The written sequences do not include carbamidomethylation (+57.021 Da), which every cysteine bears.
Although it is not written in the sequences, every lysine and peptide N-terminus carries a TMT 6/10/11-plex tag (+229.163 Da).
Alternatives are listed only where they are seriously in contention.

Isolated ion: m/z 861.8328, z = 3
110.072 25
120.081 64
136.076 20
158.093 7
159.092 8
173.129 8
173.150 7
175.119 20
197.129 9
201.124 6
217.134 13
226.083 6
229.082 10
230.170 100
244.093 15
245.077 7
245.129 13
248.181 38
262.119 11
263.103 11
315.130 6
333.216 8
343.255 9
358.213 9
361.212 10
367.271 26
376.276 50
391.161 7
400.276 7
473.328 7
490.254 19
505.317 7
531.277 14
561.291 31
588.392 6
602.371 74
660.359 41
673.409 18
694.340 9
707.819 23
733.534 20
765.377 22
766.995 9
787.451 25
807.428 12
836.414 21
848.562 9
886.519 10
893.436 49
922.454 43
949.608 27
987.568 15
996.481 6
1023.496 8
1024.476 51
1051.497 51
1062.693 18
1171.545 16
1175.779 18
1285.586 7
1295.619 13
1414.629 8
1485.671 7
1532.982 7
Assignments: 376.276 = y1 +K, 733.534 = y2 +K, 367.271 = y2^2+, 848.562 = y3 +D, 949.608 = y4 +T, 1062.693 = y5 +I, 1175.779 = y6 +L, 588.392 = y6^2+, 1532.982 = y9 +PFI, 766.995 = y9^2+, 361.212 = b1 +M, 490.254 = b2 +E, 561.291 = b3 +A, 660.359 = b4 +V, 807.428 = b5 +F, 922.454 = b6 +D, 1051.497 = b7 +E, 1295.619 = b9 +PF, 333.216 = a1, 1023.496 = a7, 358.213 = internal PFI, 120.081 = imm F, 230.170 = whole tag
Proposed peptides:
1) MEAVFDEPFILITDKK: confident, 99%
PTMs: only the fixed ones | Mass error: +4.9 ppm | Backbone bonds with an ion: 14 of 15 | Residues the ladder does not order: P8-F9
Another precursor seems to contribute: WDYAAGMFNEAITVNAPEK [z=3] - 505.317 = y2, 531.277 = b2, 602.371 = y3, 673.409 = y4, 694.340 = b3, 765.377 = b4, 787.451 = y5, 836.414 = b5, 886.519 = y6, 893.436 = b6, 987.568 = y7, 1024.476 = b7, 1171.545 = b8, 1285.586 = b9, 1414.629 = b10, 1485.671 = b11

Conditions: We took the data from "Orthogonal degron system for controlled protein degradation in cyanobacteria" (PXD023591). Organism of origin: Synechococcus elongatus PCC 7942 = FACHB-805. Acetone precipitation, TFE-assisted reduction/alkylation, trypsin/LysC digestion, C18 StageTip cleanup, TMT labelling and pooling; nanoLC C18 125-min gradient on Q Exactive HF-X, top-15 HCD DDA. Recorded for this sample: strain: PCC 7942; method: TMT labelling, nanoLC-MS/MS Q Exactive HF-X, HCD DDA; mixed conditions: uninduced, 2 h induced, 4 h induced degron system (3 replicates each). The digestion used trypsin.